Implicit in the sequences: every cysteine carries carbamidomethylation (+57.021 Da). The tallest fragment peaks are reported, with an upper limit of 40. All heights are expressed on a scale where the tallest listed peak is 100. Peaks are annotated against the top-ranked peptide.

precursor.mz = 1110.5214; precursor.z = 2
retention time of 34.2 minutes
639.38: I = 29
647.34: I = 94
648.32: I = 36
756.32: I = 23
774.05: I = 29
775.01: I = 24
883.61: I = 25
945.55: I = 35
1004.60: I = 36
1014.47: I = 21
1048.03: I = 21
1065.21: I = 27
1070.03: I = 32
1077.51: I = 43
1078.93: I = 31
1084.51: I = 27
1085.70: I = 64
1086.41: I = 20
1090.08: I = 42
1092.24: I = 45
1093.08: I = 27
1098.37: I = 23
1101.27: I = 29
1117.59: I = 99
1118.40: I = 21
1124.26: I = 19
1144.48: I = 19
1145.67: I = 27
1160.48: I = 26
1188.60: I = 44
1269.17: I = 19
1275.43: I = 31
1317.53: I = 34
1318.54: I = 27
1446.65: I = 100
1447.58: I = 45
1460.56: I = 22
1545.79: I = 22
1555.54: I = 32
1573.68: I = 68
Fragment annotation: y6 = 647.34 | y6 13C = 648.32 | b7-H2O = 756.32 | y9 = 945.55 | b9-H2O = 1014.47 | prec-H2O 2+ = 1101.27 | y11 = 1117.59 | y11 13C = 1118.40 | b11 = 1160.48 | y12 = 1188.60 | b12 = 1275.43 | y13 = 1317.53 | y13 13C = 1318.54 | y14 = 1446.65 | y14 13C = 1447.58 | b14 = 1460.56 | y15 = 1545.79 | b15 = 1573.68
Rank 1: EMLETAVEEAGDNAISDNLAK
Confidence in the match: 0.90
Formula: C91H150N24O38S
Bonds covered: 9 of 20
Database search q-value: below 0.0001
Neutral mass: 2219.028 Da
Residues whose order the peaks leave open: E1-A6, N13-A14, S16-K21

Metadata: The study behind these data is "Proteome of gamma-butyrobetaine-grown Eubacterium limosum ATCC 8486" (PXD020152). Organism(s): Eubacterium limosum. Conditions of this sample: strain: ATCC 8486; genome: CP019962.1; material: cells; treatment: gamma-butyrobetaine as growth substrate; dose: 50 mM; medium: defined anaerobic low salt medium. Digestion enzyme: trypsin. Acquired on Orbitrap Fusion. Fragment m/z values are accurate only to about 0.5.